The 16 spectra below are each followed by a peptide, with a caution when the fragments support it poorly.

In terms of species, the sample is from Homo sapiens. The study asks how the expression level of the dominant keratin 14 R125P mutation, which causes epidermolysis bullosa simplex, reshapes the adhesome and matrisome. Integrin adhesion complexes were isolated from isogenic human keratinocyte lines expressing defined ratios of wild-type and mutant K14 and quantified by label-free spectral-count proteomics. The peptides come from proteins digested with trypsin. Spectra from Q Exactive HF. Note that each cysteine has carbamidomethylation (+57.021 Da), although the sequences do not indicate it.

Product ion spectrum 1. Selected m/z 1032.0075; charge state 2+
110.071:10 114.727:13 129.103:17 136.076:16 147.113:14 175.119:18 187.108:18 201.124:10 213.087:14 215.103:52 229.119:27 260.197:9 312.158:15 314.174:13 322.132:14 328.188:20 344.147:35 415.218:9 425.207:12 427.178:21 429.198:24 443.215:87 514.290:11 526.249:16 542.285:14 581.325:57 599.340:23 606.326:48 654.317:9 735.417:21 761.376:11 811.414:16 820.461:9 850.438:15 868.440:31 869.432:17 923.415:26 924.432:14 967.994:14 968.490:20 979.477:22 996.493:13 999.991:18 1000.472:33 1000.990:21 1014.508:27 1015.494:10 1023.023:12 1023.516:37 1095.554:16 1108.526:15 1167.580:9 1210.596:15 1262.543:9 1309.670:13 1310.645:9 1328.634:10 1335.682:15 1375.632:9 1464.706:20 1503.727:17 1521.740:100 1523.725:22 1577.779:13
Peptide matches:
#1 VDIDVPDVDVQGPDW(ox)HLK, probability 0.60
#2 VDIDVPDVDVQGPDWH(ox)LK, probability 0.15
The fragments leave the site open.
Marked peaks, assuming the first:
1521.740	y13
443.215	b4
581.325	y4-H2O
215.103	b2
1023.516	precursor-NH3(2+)
344.147	internal-DID
868.440	y7
229.119	internal-DI
429.198	internal-DVDV
599.340	y4
979.477	y8-NH3
328.188	b3
1464.706	b14
187.108	a2
129.103	y1-H2O
1503.727	y13-H2O
1095.554	y9
811.414	y6
1210.596	y10
850.438	y7-H2O
312.158	internal-DVP
147.113	y1
542.285	b5
213.087	internal-PD
996.493	y8
314.174	internal-VDV
1309.670	y11
1023.023	precursor-H2O(2+)
425.207	b4-H2O
514.290	a5
761.376	y13(2+)
110.071	immonium H
201.124	internal-DI-CO
654.317	internal-PDVDVQ
260.197	y2
415.218	a4

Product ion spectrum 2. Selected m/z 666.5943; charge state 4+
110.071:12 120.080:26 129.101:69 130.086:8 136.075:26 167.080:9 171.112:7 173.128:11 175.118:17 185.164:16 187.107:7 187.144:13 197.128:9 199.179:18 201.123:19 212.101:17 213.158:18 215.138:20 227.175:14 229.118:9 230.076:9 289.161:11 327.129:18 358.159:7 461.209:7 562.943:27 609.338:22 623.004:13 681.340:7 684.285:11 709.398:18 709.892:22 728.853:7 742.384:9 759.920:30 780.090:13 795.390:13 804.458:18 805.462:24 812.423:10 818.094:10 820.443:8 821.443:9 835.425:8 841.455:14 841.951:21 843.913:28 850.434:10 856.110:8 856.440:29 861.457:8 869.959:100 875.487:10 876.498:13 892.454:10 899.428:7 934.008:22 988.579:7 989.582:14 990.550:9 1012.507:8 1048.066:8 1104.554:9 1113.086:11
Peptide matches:
#1 PNDLEDLKGYTSLSLFLQRPNSR, probability 0.90
Mods: none | Mass error: -8.8 ppm | Bond coverage: 12 of 22 | Cleavage: one end was not made by the enzyme
Marked peaks:
869.959	y15(2+)
759.920	y13(2+)
120.080	immonium F
136.075	immonium Y
934.008	y16(2+)
609.338	y10(2+)
841.951	y14(2+)+i
709.398	y12(2+)
327.129	b3
175.118	y1
212.101	b2
841.455	y14(2+)
623.004	y16(3+)
684.285	b6
818.094	y21(3+)
990.550	y17(2+)
856.110	y22(3+)
861.457	y15-NH3(2+)
1048.066	y18(2+)
358.159	internal-DLE

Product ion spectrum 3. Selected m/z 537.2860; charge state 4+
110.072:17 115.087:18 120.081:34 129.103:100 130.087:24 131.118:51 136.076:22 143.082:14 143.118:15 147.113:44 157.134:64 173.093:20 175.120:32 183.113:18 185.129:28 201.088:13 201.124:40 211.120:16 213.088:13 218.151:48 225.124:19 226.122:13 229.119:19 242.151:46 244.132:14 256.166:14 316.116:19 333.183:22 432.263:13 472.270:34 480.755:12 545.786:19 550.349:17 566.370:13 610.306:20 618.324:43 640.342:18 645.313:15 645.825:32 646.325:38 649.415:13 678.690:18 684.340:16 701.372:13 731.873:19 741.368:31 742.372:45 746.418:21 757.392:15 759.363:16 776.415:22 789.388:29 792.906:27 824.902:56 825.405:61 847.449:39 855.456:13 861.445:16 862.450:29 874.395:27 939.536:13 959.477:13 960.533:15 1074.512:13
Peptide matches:
#1 LDSVRLEGDLSLADKDVTAK via the M+1 peak, probability 0.90
Mods: none | Bond coverage: 6 of 19
Marked peaks:
129.103	y1-H2O
218.151	y2
147.113	y1
201.124	a2
847.449	y8
130.087	y1-NH3
776.415	y7
229.119	b2
960.533	y9

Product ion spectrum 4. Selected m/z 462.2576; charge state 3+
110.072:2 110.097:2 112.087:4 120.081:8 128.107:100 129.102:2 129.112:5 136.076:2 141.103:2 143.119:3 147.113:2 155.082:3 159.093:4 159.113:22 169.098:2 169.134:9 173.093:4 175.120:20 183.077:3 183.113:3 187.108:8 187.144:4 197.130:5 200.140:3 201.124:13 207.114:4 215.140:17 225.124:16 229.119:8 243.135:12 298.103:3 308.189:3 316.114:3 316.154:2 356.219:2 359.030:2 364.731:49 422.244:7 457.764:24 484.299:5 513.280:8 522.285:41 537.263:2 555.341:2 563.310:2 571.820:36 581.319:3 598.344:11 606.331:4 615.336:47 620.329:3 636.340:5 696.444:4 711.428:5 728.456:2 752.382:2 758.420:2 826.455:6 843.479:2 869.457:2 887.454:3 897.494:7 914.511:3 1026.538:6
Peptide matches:
#1 (ac)-LSVEADINGLRR, probability 0.90
Mods: acetylation on the N-terminus | Mass error: +2.8 ppm | Bond coverage: 8 of 11
Marked peaks:
128.107	a1
364.731	y6(2+)
615.336	y11(2+)
522.285	y9(2+)
571.820	y10(2+)
457.764	y8(2+)
159.113	internal-SV-CO
175.120	y1
215.140	a2
225.124	b2-H2O
201.124	internal-VE-CO
243.135	b2
598.344	y5-NH3
187.108	internal-SV
229.119	internal-VE
513.280	y9-H2O(2+)
897.494	y8-NH3
422.244	y7(2+)
826.455	y7-NH3
1026.538	y9-NH3
484.299	y4-NH3
129.112	immonium R
711.428	y6-NH3
112.087	immonium R-NH3
606.331	y11-H2O(2+)
308.189	y5(2+)
298.103	internal-EAD-H2O
316.114	internal-EAD
843.479	y7
563.310	y10-NH3(2+)
356.219	y6-NH3(2+)
752.382	b7-H2O
728.456	y6
169.098	internal-SV-H2O
316.154	internal-SVE

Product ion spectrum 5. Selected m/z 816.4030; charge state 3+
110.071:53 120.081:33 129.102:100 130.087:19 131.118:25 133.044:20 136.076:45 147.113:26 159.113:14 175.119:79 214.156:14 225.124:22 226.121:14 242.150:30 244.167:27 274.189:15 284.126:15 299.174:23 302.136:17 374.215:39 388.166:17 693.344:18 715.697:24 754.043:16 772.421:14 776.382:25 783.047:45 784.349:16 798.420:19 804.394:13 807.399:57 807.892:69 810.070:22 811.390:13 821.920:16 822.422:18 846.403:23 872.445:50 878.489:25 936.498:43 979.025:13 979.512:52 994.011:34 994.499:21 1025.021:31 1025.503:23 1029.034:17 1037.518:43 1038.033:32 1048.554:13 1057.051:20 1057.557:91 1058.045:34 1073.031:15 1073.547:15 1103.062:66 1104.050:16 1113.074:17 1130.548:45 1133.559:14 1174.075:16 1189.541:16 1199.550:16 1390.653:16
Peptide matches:
#1 VSDASDKTQQAERALGSAAADAQR via the M+1 peak, probability 0.90
Mods: none | Bond coverage: 11 of 23
Marked peaks:
175.119	y1
872.445	y17(2+)
783.047	y23(3+)
1130.548	y22(2+)
936.498	y18(2+)
1037.518	y20(2+)
374.215	y3
994.011	y19(2+)
242.150	internal-ALG
715.697	y21(3+)
846.403	y9
810.070	precursor-H2O(3+)
822.422	y16(2+)+i
302.136	b3
821.920	y16(2+)
1174.075	y23(2+)
1073.031	y21(2+)
284.126	b3-H2O
159.113	a2

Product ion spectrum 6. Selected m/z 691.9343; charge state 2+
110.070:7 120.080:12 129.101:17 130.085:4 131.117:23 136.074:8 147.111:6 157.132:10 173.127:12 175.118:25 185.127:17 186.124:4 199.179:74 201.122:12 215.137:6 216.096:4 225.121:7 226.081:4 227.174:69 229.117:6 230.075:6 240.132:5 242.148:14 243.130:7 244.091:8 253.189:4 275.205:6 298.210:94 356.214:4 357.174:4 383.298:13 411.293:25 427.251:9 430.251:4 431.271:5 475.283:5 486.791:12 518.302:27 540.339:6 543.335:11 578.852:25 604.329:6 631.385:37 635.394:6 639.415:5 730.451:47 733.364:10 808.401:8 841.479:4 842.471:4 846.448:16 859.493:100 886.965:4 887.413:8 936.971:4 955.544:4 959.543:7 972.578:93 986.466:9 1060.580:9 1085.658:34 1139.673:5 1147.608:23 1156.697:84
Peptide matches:
#1 LIALLEVLS(fo)QKK, probability 0.90
Mods: formylation on S9 | Mass error: -0.3 ppm | Bond coverage: 10 of 11
Marked peaks:
859.493	y7
298.210	b3
972.578	y8
1156.697	y10
199.179	a2
227.174	b2
730.451	y6
631.385	y5
1085.658	y9
518.302	y4
578.852	y10(2+)
411.293	b4
129.101	y1-H2O
185.127	internal-IA
486.791	y8(2+)
201.122	internal-EV-CO
543.335	y9(2+)
157.132	internal-IA-CO
244.091	internal-S(fo)Q
229.117	internal-EV
147.111	y1
635.394	y11(2+)
275.205	y2
1139.673	y10-NH3
430.251	y7(2+)
216.096	internal-S(fo)Q-CO
955.544	y8-NH3
130.085	y1-NH3
226.081	internal-S(fo)Q-H2O
841.479	y7-H2O
842.471	y7-NH3

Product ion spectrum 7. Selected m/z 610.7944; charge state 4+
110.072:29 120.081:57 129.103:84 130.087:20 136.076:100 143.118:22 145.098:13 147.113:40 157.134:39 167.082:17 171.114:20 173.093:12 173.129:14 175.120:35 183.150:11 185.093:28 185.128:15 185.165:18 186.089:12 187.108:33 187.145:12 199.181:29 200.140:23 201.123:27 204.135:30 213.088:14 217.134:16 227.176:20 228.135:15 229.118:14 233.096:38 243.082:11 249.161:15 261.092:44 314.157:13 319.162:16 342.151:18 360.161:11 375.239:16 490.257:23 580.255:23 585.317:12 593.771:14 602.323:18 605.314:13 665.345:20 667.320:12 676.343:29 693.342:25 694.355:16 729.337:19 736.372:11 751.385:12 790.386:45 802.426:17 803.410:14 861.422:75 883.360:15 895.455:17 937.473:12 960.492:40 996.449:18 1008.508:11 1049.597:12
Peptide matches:
#1 FREM(ox)IPFAVVGSDHEYQVN(deam)GK, probability 0.85
Mods: oxidation on M4 and deamidation on N19 | Mass error: -1.8 ppm | Bond coverage: 8 of 20
Marked peaks:
136.076	immonium Y
129.103	y1-H2O
120.081	immonium F
790.386	b6
147.113	y1
187.108	y2-NH3
204.135	y2
110.072	immonium H
693.342	b5
580.255	b4
130.087	y1-NH3
665.345	a5
319.162	y3
937.473	b7
1008.508	b8

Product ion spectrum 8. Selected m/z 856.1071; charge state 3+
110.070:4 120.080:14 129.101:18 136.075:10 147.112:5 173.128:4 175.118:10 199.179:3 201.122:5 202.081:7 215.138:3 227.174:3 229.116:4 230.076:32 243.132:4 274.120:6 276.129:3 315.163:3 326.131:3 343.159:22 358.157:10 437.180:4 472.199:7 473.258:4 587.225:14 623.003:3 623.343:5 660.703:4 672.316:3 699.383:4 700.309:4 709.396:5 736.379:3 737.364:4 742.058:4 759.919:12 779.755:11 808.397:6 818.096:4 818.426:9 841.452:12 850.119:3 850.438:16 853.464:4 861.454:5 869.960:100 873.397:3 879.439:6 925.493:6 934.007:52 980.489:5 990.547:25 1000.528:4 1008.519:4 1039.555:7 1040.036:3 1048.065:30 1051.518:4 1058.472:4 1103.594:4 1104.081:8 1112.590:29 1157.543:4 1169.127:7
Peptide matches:
#1 NDLEDLKGYTSLSLFLQRPNSR, probability 0.90
Mods: none | Mass error: -7.5 ppm | Bond coverage: 11 of 21 | Cleavage: one end was not made by the enzyme
Marked peaks:
869.960	y15(2+)
934.007	y16(2+)
230.076	b2
1048.065	y18(2+)
1112.590	y19(2+)
990.547	y17(2+)
343.159	b3
850.438	precursor-NH3(3+)
120.080	immonium F
587.225	b5
841.452	y14(2+)
759.919	y13(2+)
779.755	y20(3+)
175.118	y1
136.075	immonium Y
358.157	internal-DLE
818.426	y21(3+)+i
1104.081	y19-NH3(2+)
1039.555	y18-NH3(2+)
1169.127	y20(2+)
202.081	a2
472.199	b4
925.493	y16-NH3(2+)
709.396	y12(2+)
201.122	internal-SL
861.454	y15-NH3(2+)
818.096	y21(3+)
243.132	internal-LE
1000.528	y8-NH3
173.128	internal-SL-CO
700.309	b6
229.116	internal-DL
853.464	y7-NH3
742.058	y19(3+)
672.316	a6
215.138	internal-LE-CO
326.131	b3-NH3
315.163	a3

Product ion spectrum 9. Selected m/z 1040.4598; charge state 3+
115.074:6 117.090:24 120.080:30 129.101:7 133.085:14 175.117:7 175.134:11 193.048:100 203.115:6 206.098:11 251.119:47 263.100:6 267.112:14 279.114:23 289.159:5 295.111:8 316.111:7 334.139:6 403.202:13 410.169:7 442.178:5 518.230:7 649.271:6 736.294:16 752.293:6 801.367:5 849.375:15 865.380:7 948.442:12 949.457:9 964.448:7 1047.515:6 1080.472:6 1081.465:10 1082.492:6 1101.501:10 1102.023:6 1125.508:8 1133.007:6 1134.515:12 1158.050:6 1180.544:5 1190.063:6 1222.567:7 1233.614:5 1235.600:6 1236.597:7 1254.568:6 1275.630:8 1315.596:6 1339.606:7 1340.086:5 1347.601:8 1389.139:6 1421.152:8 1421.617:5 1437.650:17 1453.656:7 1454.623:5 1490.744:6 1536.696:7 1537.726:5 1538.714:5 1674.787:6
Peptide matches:
#1 MFFDAELSQM(ox)Q(deam)THVSDTSVVLSMDNNR, probability 0.20
#2 MFFDAELSQ(deam)M(ox)QTHVSDTSVVLSMDNNR, probability 0.20
#3 M(ox)FFDAELSQMQ(deam)THVSDTSVVLSMDNNR, probability 0.15
#4 MFFDAELSQM(ox)QTHVSDTSVVLSMDNNR via the M+1 peak, probability 0.15
Marked peaks, assuming the first:
251.119	a2
120.080	immonium F
279.114	b2
1437.650	y13
736.294	y6
849.375	y7
403.202	y3
948.442	y8
1081.465	y19-NH3(2+)
1421.152	y25(2+)
1347.601	y24(2+)
518.230	y4
316.111	internal-DAE
1236.597	y11+i
410.169	internal-FFD
1222.567	y22-CH4SO(2+)
1536.696	y14
175.117	y1
334.139	internal-FDA
1315.596	y24-CH4SO(2+)
1190.063	y21(2+)
649.271	y5
1254.568	y22(2+)
1047.515	y9
1235.600	y11
289.159	y2

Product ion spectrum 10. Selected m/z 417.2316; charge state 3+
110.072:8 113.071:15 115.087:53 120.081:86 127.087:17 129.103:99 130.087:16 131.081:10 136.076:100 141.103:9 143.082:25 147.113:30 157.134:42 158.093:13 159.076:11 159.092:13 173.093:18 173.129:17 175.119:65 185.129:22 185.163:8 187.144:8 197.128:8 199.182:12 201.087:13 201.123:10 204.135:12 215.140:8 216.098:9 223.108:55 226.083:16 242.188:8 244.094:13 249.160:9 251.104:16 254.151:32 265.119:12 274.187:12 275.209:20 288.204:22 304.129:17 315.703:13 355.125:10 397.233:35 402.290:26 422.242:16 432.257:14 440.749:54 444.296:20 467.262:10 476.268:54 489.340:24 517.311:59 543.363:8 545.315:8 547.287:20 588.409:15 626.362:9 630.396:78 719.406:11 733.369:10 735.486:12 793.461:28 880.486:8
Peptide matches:
#1 AAENEFVTLKK, probability 0.95
Mods: none | Mass error: +1.3 ppm | Bond coverage: 5 of 10 | Cleavage: one end was not made by the enzyme
Marked peaks:
129.103	y1-H2O
120.081	immonium F
115.087	a2
147.113	y1
143.082	b2
489.340	y4
275.209	y2
130.087	y1-NH3
588.409	y5

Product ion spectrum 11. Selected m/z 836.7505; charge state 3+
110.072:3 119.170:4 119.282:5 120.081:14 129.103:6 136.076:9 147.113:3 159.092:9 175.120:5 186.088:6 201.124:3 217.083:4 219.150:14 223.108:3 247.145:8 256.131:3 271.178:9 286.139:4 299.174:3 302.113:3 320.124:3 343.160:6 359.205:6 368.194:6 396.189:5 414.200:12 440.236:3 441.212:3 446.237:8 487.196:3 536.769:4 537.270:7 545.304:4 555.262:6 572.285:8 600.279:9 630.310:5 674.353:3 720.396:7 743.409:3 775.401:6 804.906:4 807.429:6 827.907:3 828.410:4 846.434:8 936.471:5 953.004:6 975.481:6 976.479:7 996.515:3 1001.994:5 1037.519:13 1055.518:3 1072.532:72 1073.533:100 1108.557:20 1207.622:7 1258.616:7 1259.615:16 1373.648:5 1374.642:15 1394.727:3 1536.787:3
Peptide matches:
#1 VFTASPASIAATSFS(ph)EDTLKKEK, probability 0.25
#2 VFTASPASIAATS(ph)FSEDTLKKEK, probability 0.25
#3 VFTASPASIAATSFSEDT(ph)LKKEK, probability 0.20
#4 VFTASPASIAAT(ph)SFSEDTLKKEK, probability 0.05
The fragments leave the site open.
Marked peaks, assuming the first:
1072.532	y20-NH3(2+)
1374.642	y11-NH3
120.081	immonium F
219.150	a2
247.145	b2
953.004	y18-H3PO4(2+)
343.160	internal-SPAS
129.103	y1-H2O
1001.994	y18(2+)
1373.648	y11-H2O
147.113	y1
674.353	b7
256.131	internal-ASP
996.515	y19-H3PO4(2+)
1536.787	y14-H3PO4
1394.727	y12-H3PO4

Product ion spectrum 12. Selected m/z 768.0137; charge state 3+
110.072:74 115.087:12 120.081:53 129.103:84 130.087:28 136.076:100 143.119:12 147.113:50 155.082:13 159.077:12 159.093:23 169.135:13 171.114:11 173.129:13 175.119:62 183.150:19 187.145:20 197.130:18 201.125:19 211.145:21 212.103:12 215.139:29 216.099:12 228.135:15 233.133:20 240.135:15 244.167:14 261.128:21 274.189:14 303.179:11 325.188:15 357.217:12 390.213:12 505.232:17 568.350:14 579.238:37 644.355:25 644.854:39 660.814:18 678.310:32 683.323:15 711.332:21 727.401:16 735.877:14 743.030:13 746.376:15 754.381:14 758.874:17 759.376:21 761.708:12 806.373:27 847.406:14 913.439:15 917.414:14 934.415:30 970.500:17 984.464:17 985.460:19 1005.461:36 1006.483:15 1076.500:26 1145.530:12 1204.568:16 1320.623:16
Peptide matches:
#1 M(ox)LSTAYEQSAQAAQQVS(fo)DSSR, probability 0.15
#2 M(ox)LSTAYEQSAQAAQQVSDS(fo)SR, probability 0.10
#3 M(ox)LSTAYEQSAQAAQQVSDSS(fo)R, probability 0.10
The fragments leave the site open.
Marked peaks, assuming the first:
136.076	immonium Y
175.119	y1
579.238	y5
1005.461	y9
678.310	y6
934.415	y8
806.373	y7
1076.500	y10
261.128	b2
233.133	a2
197.130	b2-CH4SO
1204.568	y11

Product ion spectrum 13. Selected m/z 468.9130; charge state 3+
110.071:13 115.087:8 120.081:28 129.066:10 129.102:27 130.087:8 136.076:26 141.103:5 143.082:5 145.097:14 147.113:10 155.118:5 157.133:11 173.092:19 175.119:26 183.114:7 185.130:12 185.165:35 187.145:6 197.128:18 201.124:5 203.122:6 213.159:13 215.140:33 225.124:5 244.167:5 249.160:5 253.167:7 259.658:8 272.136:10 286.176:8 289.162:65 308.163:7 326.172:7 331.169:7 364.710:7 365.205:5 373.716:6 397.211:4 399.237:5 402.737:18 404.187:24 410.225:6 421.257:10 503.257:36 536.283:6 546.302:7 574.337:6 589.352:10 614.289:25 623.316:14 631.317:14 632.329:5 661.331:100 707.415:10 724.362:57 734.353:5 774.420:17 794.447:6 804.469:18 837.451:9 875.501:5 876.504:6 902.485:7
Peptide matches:
#1 LREFDLQVDNR, probability 0.99
Mods: none | Mass error: +1.0 ppm | Bond coverage: 8 of 10 | Cleavage: one end was not made by the enzyme
Marked peaks:
661.331	b5
289.162	y2
503.257	y4
120.081	immonium F
175.119	y1
614.289	y5-NH3
404.187	y3
774.420	b6
631.317	y5
272.136	y2-NH3
546.302	b4
253.167	b2-NH3
902.485	b7
331.169	b5(2+)
399.237	b3

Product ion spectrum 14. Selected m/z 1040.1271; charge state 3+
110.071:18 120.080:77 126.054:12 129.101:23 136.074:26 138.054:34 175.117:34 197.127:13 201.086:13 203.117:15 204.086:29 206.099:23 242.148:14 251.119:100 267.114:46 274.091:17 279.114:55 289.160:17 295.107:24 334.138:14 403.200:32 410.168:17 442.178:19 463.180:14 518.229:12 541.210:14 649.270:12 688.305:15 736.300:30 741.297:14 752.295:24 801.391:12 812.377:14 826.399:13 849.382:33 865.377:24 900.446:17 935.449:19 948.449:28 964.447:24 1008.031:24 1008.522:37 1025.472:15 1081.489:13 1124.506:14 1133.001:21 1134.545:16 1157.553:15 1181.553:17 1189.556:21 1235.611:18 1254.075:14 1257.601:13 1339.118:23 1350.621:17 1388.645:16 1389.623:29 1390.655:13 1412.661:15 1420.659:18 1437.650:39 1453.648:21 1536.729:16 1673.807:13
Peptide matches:
#1 MFFDAELSQM(ox)QTHVSDTSVVLSMDNNR, probability 0.80
#2 MFFDAELSQMQTH(ox)VSDTSVVLSMDNNR, probability 0.05
The fragments leave the site open.
Marked peaks, assuming the first:
251.119	a2
120.080	immonium F
279.114	b2
1437.650	y13
175.117	y1
849.382	y7
403.200	y3
736.300	y6
948.449	y8
1133.001	y20(2+)
1189.556	y21(2+)
1235.611	y11
1420.659	y25(2+)
110.071	immonium H
410.168	internal-FFD
289.160	y2
1350.621	y12
1134.545	y10
1388.645	y25-CH4SO(2+)
1536.729	y14
1025.472	y18(2+)
1157.553	y21-CH4SO(2+)
463.180	internal-FDAE
541.210	b4
334.138	internal-FDA
741.297	b6
1254.075	y22(2+)
1124.506	y20-NH3(2+)
1673.807	y15
201.086	internal-AE
518.229	y4
649.270	y5

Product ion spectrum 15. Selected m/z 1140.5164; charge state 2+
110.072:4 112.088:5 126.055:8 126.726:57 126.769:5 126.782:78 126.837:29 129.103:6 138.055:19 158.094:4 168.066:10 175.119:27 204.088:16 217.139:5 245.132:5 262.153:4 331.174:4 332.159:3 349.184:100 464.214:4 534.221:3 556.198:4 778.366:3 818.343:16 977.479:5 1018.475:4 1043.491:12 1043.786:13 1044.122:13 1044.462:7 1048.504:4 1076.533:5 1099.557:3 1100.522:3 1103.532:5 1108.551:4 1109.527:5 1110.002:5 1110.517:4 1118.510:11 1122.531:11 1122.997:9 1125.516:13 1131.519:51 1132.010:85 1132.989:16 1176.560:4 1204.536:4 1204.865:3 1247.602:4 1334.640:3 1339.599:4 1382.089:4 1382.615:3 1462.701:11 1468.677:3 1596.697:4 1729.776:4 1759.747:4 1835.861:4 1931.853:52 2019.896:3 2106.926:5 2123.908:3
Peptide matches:
#1 MLSTAYEQSAQAAQQVSDSSR and a sodium ion in place of a proton (+21.982 Da), position not fixed by the fragments, probability 0.90
Marked peaks:
349.184	y3
1132.010	precursor-NH3(2+)
1931.853	b18
1131.519	precursor-H2O(2+)
175.119	y1
818.343	b7
1462.701	y14
245.132	b2
112.088	immonium R-NH3
977.479	y9
217.139	a2
1048.504	y10
1729.776	b16
158.094	y1-NH3
1759.747	y16-NH3
262.153	y2
1596.697	y15-NH3
464.214	y4
1247.602	y12
331.174	y3-H2O
1176.560	y11
778.366	y7
332.159	b3
1334.640	y13
534.221	y5-NH3

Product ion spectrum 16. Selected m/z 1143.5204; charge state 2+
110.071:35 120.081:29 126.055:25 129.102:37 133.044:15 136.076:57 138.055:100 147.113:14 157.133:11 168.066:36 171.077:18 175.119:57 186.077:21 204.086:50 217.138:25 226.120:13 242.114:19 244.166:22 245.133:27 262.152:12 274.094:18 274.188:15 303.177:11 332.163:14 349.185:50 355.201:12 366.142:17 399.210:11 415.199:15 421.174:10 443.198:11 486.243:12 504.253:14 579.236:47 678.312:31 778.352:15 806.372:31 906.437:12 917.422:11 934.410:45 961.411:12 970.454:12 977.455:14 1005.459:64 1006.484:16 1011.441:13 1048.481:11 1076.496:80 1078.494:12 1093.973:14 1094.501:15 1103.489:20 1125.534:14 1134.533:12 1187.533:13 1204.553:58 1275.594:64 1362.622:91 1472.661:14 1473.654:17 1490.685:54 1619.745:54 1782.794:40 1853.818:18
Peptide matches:
#1 MLSTAYEQSAQAAQQVS(fo)DSSR, probability 0.85
Mods: formylation on S17 | Mass error: +1.4 ppm | Bond coverage: 18 of 20
Marked peaks:
1362.622	y13
1076.496	y10
1275.594	y12
1005.459	y9
1204.553	y11
175.119	y1
136.076	immonium Y
1619.745	y15
1490.685	y14
349.185	y3
579.236	y5
934.410	y8
1782.794	y16
678.312	y6
806.372	y7
245.133	b2
217.138	a2
1853.818	y17
1473.654	y14-NH3
778.352	b7-H2O
415.199	b4-H2O
504.253	b5
332.163	b3
1472.661	y14-H2O
1187.533	y11-NH3
1011.441	b9
486.243	b5-H2O
1134.533	precursor-H2O(2+)
262.152	y2
421.174	internal-YEQ